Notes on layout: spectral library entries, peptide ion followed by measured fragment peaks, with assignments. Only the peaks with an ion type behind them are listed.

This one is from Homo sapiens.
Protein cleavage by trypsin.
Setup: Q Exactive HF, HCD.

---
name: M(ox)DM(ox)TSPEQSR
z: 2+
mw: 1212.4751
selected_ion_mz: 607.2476
mzs: [112.088, 158.093, 175.120, 199.073, 245.060, 249.092, 258.111, 262.152, 263.071, 308.658, 346.108, 355.161, 364.119, 390.209, 410.107, 467.209, 493.140, 519.254, 598.292, 598.740, 616.307, 703.338, 786.375, 804.388, 887.428, 951.426, 1002.452, 1066.449]
intensities: [5, 4, 23, 7, 4, 8, 4, 14, 27, 7, 23, 3, 4, 12, 16, 4, 4, 5, 4, 4, 100, 57, 11, 59, 19, 11, 8, 9]
label: ["R-NH3 immonium", "y1-NH3", "y1", "b2-CH4SO", "b2-H2O", "internal M(ox)T", "internal EQ", "y2", "b2", "y5++", "b3-CH4SO", "internal PEQ", "internal DM(ox)T", "y3", "b3", "y8-H2O++", "b4-H2O", "y4", "y5-H2O", "p-NH3++", "y5", "y6", "y7-H2O", "y7", "y8-CH4SO", "y8", "y9-CH4SO", "y9"]
Confidence: 99%

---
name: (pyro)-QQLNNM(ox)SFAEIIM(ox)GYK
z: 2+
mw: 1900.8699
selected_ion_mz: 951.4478
mzs: [101.072, 102.056, 120.082, 129.103, 130.087, 136.076, 147.114, 240.100, 325.190, 367.200, 514.234, 581.264, 627.321, 728.309, 740.400, 869.454, 940.472, 1087.549, 1174.590]
intensities: [39, 30, 100, 54, 32, 84, 86, 31, 18, 40, 32, 31, 41, 43, 23, 19, 29, 20, 33]
label: ["Q immonium", "E immonium", "F immonium", "y1-H2O", "y1-NH3", "Y immonium", "y1", "b2", "a3", "y3", "y4", "b5", "y5", "b6", "y6", "y7", "y8", "y9", "y10"]
Confidence: 99%

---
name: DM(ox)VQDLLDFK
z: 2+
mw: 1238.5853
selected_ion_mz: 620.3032
mzs: [101.072, 120.082, 129.103, 130.087, 147.114, 199.072, 263.071, 294.183, 343.162, 362.140, 376.189, 409.210, 522.291, 635.377, 750.412, 878.468, 977.534]
intensities: [20, 100, 43, 21, 48, 23, 77, 53, 12, 13, 86, 29, 13, 13, 26, 23, 36]
label: ["Q immonium", "F immonium", "y1-H2O", "y1-NH3", "y1", "b2-CH4SO", "b2", "y2", "internal VQD", "b3", "internal LDF", "y3", "y4", "y5", "y6", "y7", "y8"]
Confidence: 99%

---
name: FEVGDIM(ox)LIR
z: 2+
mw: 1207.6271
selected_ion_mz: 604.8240
mzs: [102.056, 120.081, 175.120, 201.124, 229.120, 249.124, 272.126, 277.119, 288.204, 401.290, 484.326, 548.323, 597.414, 661.411, 712.440, 769.460, 776.439, 833.459, 868.529, 932.528, 997.567, 1061.566]
intensities: [13, 100, 19, 12, 4, 82, 4, 78, 9, 4, 6, 9, 15, 15, 6, 39, 6, 46, 51, 42, 6, 5]
label: ["E immonium", "F immonium", "y1", "internal EV-CO", "internal EV", "a2", "internal VGD", "b2", "y2", "y3", "y4-CH4SO", "y4", "y5-CH4SO", "y5", "y6-CH4SO", "y7-CH4SO", "y6", "y7", "y8-CH4SO", "y8", "y9-CH4SO", "y9"]
Confidence: 99%